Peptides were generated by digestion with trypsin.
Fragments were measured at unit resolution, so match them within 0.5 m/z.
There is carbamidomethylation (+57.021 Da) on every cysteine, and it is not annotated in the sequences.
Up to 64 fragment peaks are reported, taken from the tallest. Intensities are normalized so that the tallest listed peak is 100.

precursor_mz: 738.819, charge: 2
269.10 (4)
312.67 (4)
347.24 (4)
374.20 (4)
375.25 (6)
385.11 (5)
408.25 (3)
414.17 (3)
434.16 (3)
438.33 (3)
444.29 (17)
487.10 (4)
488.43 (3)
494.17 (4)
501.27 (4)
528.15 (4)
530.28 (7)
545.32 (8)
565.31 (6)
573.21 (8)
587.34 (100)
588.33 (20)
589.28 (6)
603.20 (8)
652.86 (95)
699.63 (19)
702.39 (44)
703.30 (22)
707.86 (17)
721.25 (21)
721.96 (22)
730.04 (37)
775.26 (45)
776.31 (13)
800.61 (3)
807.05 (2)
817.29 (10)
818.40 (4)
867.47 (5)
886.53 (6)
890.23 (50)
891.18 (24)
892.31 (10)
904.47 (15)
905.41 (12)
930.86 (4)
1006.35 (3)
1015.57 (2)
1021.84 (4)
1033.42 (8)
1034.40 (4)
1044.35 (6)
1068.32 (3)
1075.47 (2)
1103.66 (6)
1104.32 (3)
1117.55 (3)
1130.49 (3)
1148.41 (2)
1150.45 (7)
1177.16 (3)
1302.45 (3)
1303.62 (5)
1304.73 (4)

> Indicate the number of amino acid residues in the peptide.
Length: 14 residues.

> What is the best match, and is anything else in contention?
GDRDESDDGGVAQR
ID confidence: 0.99
Lower-ranked matches: none

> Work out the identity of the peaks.
587.34 = y6, 652.86 = y12²⁺, 890.23 = b8, 775.26 = b7, 702.39 = y7, 730.04 = precursor-H2O²⁺, 891.18 = b8 isotope, 703.30 = y7 isotope, 588.33 = y6 isotope, 444.29 = b4, 904.47 = y9, 776.31 = b7 isotope, 817.29 = y8, 573.21 = b5, 1033.42 = y10, 545.32 = a5, 530.28 = y5, 1034.40 = y10 isotope, 374.20 = y3, 818.40 = y8 isotope, 1302.45 = b13, 1130.49 = y11-H2O, 1148.41 = y11, 1075.47 = a11

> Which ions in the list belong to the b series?
b4, b5, b7, b8 and b13.